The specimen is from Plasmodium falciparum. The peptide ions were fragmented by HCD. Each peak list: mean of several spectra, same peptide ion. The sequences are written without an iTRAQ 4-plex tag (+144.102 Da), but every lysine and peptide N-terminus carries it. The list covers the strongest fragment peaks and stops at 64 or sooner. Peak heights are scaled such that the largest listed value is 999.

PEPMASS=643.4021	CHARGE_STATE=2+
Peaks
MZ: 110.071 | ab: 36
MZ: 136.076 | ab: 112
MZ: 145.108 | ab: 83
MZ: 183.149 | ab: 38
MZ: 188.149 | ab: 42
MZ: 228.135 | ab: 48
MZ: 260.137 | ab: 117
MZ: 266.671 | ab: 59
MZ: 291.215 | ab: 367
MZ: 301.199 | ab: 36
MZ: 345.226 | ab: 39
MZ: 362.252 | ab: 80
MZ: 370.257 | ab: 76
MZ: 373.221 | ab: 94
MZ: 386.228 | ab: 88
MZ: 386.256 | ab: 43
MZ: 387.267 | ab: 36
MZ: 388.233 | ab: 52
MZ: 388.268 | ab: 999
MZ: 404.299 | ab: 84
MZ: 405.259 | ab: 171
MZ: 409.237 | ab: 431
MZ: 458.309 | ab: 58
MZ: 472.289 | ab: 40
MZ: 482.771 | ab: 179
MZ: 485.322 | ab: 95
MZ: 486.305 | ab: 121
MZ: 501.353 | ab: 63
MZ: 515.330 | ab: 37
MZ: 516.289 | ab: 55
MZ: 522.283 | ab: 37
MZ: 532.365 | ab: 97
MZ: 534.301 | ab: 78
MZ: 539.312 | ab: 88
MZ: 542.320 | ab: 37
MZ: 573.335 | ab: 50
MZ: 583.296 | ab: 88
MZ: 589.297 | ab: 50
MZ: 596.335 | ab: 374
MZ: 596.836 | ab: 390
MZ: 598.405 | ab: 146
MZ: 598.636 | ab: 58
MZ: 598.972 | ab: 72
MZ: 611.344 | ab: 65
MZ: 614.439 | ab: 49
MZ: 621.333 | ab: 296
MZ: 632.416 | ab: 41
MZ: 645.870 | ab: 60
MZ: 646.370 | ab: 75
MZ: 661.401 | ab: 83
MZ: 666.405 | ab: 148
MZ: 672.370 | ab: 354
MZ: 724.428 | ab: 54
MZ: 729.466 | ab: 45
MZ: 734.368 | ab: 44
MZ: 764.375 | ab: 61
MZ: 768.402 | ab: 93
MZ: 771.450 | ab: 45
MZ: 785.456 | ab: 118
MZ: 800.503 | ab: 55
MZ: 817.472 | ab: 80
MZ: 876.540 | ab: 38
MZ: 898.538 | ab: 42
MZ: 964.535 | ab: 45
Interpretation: DILADLIPK
How sure: 0.99
Elemental formula: C54[13C]6H104N12[15N]2O16; Bonds covered: 8 of 8; Residues whose order the peaks leave open: none
What each peak is: y1 = 291.22; y2 = 388.27; y3 = 501.35; y4 = 614.44; y5 = 729.47; y6 = 800.50; b1 = 260.14; b2 = 373.22; b3 = 486.31; b5 = 672.37; b6 = 785.46; b7 = 898.54; y2-H2O = 370.26; a2 = 345.23; a3 = 458.31; cleaved tag = 145.11